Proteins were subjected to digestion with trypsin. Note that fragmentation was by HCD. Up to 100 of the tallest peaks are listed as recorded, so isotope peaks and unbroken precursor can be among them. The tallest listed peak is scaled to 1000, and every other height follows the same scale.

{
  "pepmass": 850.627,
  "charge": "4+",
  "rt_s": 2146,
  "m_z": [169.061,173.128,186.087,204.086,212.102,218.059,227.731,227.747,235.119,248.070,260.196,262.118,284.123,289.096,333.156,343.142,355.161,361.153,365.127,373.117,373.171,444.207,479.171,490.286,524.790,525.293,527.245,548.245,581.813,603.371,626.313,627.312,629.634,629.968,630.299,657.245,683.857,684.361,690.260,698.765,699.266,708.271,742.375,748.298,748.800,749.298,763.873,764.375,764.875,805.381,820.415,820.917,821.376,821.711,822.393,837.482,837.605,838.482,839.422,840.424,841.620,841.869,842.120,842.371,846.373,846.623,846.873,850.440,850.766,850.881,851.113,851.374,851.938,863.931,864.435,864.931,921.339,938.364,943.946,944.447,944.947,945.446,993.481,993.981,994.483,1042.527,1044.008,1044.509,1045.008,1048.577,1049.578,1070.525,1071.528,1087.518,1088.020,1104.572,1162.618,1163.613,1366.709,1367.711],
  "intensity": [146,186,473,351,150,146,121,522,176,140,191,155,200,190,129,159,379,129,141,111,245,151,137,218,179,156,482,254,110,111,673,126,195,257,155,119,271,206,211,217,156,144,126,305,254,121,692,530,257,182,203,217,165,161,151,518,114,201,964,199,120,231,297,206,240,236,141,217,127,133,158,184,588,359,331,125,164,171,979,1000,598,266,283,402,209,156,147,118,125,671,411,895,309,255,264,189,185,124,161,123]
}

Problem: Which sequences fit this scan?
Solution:
1. ANFNTC[+57.0215]TEC[+57.0215]QSTVC[+57.0215]SLC[+57.0215]GFNPNPHLTEIK - 99%

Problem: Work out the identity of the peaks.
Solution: y2+ (260.20) | y4+ (490.29) | y5+ (603.37) | y7+ (837.48) | y9+ (1048.58) | y9++ (524.79) | y10+ (1162.62) | y10++ (581.81) | y12+ (1366.71) | y12++ (683.86) | y13++ (763.87) | y14++ (820.42) | y15++ (863.93) | y16++ (943.95) | y16+++ (629.63) | y17++ (993.48) | y18++ (1044.01) | y19++ (1087.52) | y21+++ (821.38) | b2+ (186.09) | b3+ (333.16) | b5+ (548.25) | b6+ (708.27) | b8+ (938.36) | b2-NH3+ (169.06) | b6-H2O+ (690.26) | b8-NH3+ (921.34) | precursor-NH3++++ (846.37) | internal NP (212.10) | internal C[+57.0215]G (218.06) | internal PH (235.12) | internal C[+57.0215]S (248.07) | internal NF (262.12) | internal C[+57.0215]Q (289.10) | internal TVC[+57.0215]-H2O (343.14) | internal TVC[+57.0215] (361.15) | internal C[+57.0215]GF (365.13) | internal C[+57.0215]GFN (479.17) | y9++ isotope (525.29) | y16+++ isotope (629.97) | y16+++ 2nd isotope (630.30) | y12++ isotope (684.36) | y13++ isotope (764.38) | y13++ 2nd isotope (764.88) | y14++ isotope (820.92) | y21+++ isotope (821.71) | y7+ isotope (838.48) | precursor-NH3++++ isotope (846.62) | precursor-NH3++++ 2nd isotope (846.87) | y15++ isotope (864.44) | y15++ 2nd isotope (864.93) | y16++ isotope (944.45) | y16++ 2nd isotope (944.95) | y16++ 3rd isotope (945.45) | y17++ isotope (993.98) | y17++ 2nd isotope (994.48) | y18++ isotope (1044.51) | y18++ 2nd isotope (1045.01) | y9+ isotope (1049.58) | y19++ isotope (1088.02) | y10+ isotope (1163.61) | y12+ isotope (1367.71)

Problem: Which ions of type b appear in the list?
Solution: b2, b3, b5, b6 and b8.